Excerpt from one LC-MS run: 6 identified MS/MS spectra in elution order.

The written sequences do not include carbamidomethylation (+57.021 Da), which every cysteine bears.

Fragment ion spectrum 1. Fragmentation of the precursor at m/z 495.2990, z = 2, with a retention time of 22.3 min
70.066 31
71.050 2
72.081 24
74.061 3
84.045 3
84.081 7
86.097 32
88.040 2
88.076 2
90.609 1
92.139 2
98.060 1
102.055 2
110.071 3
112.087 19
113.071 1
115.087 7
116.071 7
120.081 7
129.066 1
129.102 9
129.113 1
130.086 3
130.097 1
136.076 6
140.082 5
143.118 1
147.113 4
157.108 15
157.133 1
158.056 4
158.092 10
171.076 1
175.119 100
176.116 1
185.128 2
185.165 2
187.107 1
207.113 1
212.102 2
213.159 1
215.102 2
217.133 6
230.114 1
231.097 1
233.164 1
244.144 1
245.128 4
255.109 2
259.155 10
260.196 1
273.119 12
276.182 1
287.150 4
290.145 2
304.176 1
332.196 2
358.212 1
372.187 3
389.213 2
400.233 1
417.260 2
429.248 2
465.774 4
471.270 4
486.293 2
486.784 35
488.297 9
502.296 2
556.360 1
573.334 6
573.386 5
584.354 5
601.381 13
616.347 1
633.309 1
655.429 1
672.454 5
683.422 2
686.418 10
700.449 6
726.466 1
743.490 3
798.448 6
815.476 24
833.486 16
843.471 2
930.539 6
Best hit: RFLAIVDR
Confidence: very high
Alternatives: nothing close
Fragment matches: 175.12 y1, 486.78 prec-NH3++, 86.10 immonium L/I, 815.48 b7, 72.08 immonium V, 112.09 immonium R-NH3, 833.49 y7, 157.11 y1-H2O, 601.38 b5, 273.12 y2-NH3, 686.42 y6, 158.09 y1-NH3, 488.30 b4, 120.08 immonium F, 798.45 b7-NH3, 573.33 y5, 700.45 b6, 573.39 a5, 672.45 a6, 584.35 b5-NH3, 471.27 b4-NH3, 287.15 b2-NH3, 372.19 y3-NH3, 502.30 y4, 215.10 internal VD, 185.17 internal IV-CO, 185.13 internal LA, 683.42 b6-NH3, 88.04 immonium D, 290.15 y2, 389.21 y3, 486.29 prec-H2O++, 417.26 b3, 332.20 internal FLA, 304.18 b2, 213.16 internal IV, 157.13 internal LA-CO, 129.11 a1, 276.18 a2, 400.23 b3-NH3, 187.11 internal VD-CO

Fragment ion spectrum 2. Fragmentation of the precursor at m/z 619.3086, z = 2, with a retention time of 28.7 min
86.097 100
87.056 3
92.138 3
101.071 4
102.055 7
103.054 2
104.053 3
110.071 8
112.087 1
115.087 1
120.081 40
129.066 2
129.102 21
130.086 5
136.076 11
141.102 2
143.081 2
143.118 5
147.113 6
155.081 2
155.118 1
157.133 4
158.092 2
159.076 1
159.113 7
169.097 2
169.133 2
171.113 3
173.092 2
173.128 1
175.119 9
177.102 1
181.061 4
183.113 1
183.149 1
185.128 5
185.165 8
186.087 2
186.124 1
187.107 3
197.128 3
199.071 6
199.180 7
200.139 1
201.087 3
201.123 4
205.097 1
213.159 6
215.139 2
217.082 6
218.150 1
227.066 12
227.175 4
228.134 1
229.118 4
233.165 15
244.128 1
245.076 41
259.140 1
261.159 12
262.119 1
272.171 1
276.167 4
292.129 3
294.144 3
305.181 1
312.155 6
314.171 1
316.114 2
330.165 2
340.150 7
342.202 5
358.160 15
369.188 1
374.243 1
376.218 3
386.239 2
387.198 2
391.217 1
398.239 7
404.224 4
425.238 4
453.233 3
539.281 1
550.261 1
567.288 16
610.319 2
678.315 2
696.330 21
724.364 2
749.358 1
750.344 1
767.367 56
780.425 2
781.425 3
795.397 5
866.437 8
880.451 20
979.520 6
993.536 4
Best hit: EDLLAEYQTR
Confidence: very high
Alternatives: nothing close
Fragment matches: 86.10 immonium L/I, 767.37 y6, 245.08 b2, 696.33 y5, 880.45 y7, 567.29 y4, 358.16 b3, 227.07 b2-H2O, 136.08 immonium Y, 175.12 y1, 199.18 internal LL-CO, 102.06 a1, 340.15 b3-H2O, 217.08 a2, 342.20 internal DLL, 185.13 internal LA, 201.12 internal DL-CO, 229.12 internal DL, 993.54 y8, 157.13 internal LA-CO, 101.07 immonium Q, 404.22 y3, 276.17 y2, 227.18 internal LL, 453.23 b4-H2O, 201.09 internal AE, 292.13 internal YQ, 173.09 internal AE-CO, 158.09 y1-NH3, 678.32 y5-H2O, 330.17 a3, 387.20 y3-NH3, 259.14 y2-NH3, 749.36 y6-H2O, 750.34 y6-NH3, 314.17 internal LAE, 112.09 immonium R-NH3, 550.26 y4-NH3

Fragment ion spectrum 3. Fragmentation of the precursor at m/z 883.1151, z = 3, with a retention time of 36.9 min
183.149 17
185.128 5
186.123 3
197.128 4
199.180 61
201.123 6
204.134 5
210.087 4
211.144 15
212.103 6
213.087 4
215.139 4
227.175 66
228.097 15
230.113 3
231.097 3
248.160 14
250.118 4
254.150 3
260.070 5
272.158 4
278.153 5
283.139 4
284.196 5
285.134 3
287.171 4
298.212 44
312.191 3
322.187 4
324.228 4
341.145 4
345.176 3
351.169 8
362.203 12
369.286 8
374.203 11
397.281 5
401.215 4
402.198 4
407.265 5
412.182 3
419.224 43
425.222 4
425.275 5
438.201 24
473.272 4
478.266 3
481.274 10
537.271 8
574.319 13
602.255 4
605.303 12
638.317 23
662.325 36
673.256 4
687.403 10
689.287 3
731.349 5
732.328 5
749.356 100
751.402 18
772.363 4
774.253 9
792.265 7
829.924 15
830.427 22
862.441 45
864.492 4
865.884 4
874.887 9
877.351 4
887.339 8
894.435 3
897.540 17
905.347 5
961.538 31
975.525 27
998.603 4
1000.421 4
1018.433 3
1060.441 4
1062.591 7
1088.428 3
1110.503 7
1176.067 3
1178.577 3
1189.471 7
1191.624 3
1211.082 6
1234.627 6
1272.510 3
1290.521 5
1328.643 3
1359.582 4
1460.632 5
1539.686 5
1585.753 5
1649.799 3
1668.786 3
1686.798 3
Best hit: LLAVTSEFHSENQETPIITVSM[+15.9949]GK
Confidence: very high
Alternatives: nothing close
Fragment matches: 227.18 b2, 199.18 a2, 298.21 b3, 961.54 y9, 438.20 y4, 638.32 y6, 751.40 y7, 897.54 y9-CH4SO, 574.32 y6-CH4SO, 374.20 y4-CH4SO, 687.40 y7-CH4SO, 481.27 y9++, 351.17 y3, 369.29 a4, 537.27 y5, 1062.59 y10, 1211.08 y22++, 397.28 b4, 204.13 y2, 1585.75 b14, 284.20 internal LAV, 425.28 internal TPII, 272.16 internal AVT, 473.27 y5-CH4SO, 324.23 internal PII, 287.17 y3-CH4SO, 864.49 y8, 1649.80 y15, 1191.62 y11, 312.19 internal TPI, 1328.64 b12, 1686.80 b15, 186.12 y2-H2O, 1668.79 b15-H2O, 254.15 internal AVT-H2O

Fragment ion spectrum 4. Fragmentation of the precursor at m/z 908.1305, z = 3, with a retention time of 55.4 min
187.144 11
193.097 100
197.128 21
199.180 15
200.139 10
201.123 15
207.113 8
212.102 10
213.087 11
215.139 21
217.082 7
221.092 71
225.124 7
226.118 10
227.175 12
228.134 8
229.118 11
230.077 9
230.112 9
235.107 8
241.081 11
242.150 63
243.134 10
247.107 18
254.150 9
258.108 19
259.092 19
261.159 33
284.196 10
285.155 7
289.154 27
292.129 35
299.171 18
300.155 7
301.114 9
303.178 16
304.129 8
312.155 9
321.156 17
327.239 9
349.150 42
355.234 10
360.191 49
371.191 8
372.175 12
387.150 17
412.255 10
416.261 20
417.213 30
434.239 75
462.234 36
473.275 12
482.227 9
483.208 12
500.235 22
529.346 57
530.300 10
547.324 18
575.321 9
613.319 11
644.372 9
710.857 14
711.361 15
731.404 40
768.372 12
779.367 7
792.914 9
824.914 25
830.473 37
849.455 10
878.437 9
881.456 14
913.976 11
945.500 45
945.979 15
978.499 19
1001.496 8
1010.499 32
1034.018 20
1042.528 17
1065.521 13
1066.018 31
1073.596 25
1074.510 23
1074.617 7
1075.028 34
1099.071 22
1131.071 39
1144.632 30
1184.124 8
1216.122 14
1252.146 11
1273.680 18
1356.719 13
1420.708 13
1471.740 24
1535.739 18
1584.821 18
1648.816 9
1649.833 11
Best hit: GYAGLLQEEIIDM[+15.9949]EAKDVSDIIQR
Confidence: very high
Alternatives: nothing close
Fragment matches: 193.10 a2, 434.24 a5, 221.09 b2, 242.15 internal LQ, 529.35 y4, 945.50 y8, 349.15 b4, 731.40 y6, 1131.07 y19++, 830.47 y7, 462.23 b5, 292.13 b3, 1010.50 y17++, 1066.02 y18-NH3++, 1144.63 y10, 824.91 y14++, 1073.60 y9, 1471.74 y13-CH4SO, 1099.07 y19-CH4SO++, 500.24 internal LQEE, 215.14 internal EI-CO, 416.26 y3, 259.09 internal EE, 258.11 internal QE, 978.50 y17-CH4SO++, 1535.74 y13, 1584.82 y14-CH4SO, 547.32 a6, 1273.68 y11, 387.15 internal QEE, 321.16 a4, 303.18 y2, 201.12 internal ID-CO, 711.36 y12++ M+1, 199.18 internal LL-CO, 945.98 y16++, 881.46 y15++, 1216.12 y21++, 710.86 y12++, 1065.52 y18-H2O++, 1356.72 y12-CH4SO, 1420.71 y12, 227.18 internal LL, 372.18 internal EEI, 768.37 y13++, 229.12 internal ID, 241.08 internal EE-H2O, 1649.83 y14 M+1, 913.98 y16-CH4SO++, 200.14 internal AK, 243.13 internal EI, 849.46 y15-CH4SO++, 284.20 internal GLL, 355.23 internal LLQ, 412.26 internal GLLQ, 644.37 y5, 1648.82 y14, 575.32 b6, 792.91 y14-CH4SO++, 230.11 internal QE-CO, 1184.12 y21-CH4SO++, 371.19 internal LQE, 235.11 internal YA, 1001.50 y17-H2O++, 207.11 internal YA-CO, 225.12 internal EI-H2O

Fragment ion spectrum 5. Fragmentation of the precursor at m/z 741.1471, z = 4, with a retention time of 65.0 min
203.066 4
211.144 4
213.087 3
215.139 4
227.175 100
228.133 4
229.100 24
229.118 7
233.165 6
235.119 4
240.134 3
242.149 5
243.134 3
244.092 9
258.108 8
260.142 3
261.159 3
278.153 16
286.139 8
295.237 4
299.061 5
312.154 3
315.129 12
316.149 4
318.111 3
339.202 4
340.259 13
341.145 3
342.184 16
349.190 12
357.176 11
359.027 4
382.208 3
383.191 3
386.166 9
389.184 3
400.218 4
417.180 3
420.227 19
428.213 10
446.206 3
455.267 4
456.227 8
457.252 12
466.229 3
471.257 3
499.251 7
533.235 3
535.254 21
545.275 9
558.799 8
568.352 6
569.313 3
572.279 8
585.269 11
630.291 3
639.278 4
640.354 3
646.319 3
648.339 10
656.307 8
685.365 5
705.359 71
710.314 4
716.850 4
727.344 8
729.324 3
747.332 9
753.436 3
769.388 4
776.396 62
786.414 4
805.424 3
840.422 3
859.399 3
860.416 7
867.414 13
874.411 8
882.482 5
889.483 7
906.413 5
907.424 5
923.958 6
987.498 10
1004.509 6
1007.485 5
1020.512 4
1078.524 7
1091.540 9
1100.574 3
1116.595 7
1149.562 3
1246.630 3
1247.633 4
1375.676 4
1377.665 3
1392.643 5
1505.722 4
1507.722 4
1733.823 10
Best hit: ILIPMINEAAFIKMEGVSDIAGIDAAMK
Confidence: very high
Alternatives: nothing close
Fragment matches: 227.18 b2, 705.36 y7, 776.40 y8, 229.10 internal PM, 535.25 y5, 420.23 y4, 278.15 y2, 342.18 internal IPM, 340.26 b3, 349.19 y3, 315.13 internal NEA, 585.27 internal PMINE, 357.18 internal INE, 428.21 internal INEA, 648.34 y6, 386.17 internal NEAA, 244.09 internal NE, 1091.54 y11, 456.23 internal PMIN, 258.11 internal DAA, 656.31 internal PMINEA, 286.14 internal EGV, 229.12 internal DI, 889.48 y9, 1004.51 y10, 233.17 internal FI-CO, 568.35 b5, 242.15 internal IAG, 203.07 internal SD, 1247.63 y13, 455.27 internal LIPM, 211.14 internal IP, 316.15 internal SDI, 1507.72 y15, 228.13 internal IN, 389.18 internal KME, 260.14 y2-H2O, 446.21 internal KMEG, 318.11 internal MEG, 417.18 internal MEGV, 261.16 internal FI

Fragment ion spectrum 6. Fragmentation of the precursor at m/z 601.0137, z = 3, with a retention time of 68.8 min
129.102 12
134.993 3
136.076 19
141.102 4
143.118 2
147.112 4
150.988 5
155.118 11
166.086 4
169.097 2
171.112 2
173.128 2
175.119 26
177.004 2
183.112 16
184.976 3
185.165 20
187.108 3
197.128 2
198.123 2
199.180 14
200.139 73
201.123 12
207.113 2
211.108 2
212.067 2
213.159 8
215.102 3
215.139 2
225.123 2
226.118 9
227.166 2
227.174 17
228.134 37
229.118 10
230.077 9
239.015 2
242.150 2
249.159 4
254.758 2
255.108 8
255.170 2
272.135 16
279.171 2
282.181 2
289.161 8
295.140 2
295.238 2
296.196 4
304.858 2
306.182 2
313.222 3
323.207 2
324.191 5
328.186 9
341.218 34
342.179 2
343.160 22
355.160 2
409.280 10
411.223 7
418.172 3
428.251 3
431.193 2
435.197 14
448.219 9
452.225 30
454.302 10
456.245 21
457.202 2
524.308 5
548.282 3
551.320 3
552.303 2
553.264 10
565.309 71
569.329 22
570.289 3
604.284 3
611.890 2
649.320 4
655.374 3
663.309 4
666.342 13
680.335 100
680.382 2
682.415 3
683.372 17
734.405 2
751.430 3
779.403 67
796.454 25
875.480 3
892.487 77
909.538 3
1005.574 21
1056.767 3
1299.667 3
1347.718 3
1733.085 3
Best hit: NLLLDNLLLVDIYNR
Confidence: very high
Alternatives: nothing close
Fragment matches: 680.34 y5, 892.49 y7, 200.14 a2, 565.31 y4, 779.40 y6, 228.13 b2, 341.22 b3, 452.23 y3, 175.12 y1, 796.45 b7, 569.33 b5, 343.16 internal LDN, 456.25 internal LLDN, 1005.57 y8, 185.17 internal LV-CO, 136.08 immonium Y, 227.17 internal LL, 683.37 b6, 272.14 y2-NH3, 435.20 y3-NH3, 199.18 internal LL-CO, 666.34 b6-NH3, 201.12 internal LD-CO, 229.12 internal LD, 454.30 b4, 230.08 internal DN, 328.19 internal LVD, 289.16 y2, 213.16 internal LV, 324.19 b3-NH3, 663.31 y5-NH3, 909.54 b8, 313.22 a3, 187.11 internal VD-CO, 548.28 y4-NH3, 215.10 internal VD, 551.32 b5-H2O, 1347.72 y11, 655.37 a6, 552.30 b5-NH3, 323.21 b3-H2O, 211.11 b2-NH3

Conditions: In terms of species, the sample is from Roseburia intestinalis L1-82. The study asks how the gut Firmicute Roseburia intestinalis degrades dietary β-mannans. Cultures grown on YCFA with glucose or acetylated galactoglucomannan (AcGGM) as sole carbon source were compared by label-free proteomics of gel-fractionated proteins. Sample details: strain: L1-82; genome: PRJNA30005; medium: YCFA with 0.5% glucose; time: mid-exponential phase. Digested with trypsin. Run on Q Exactive, fragmented with HCD.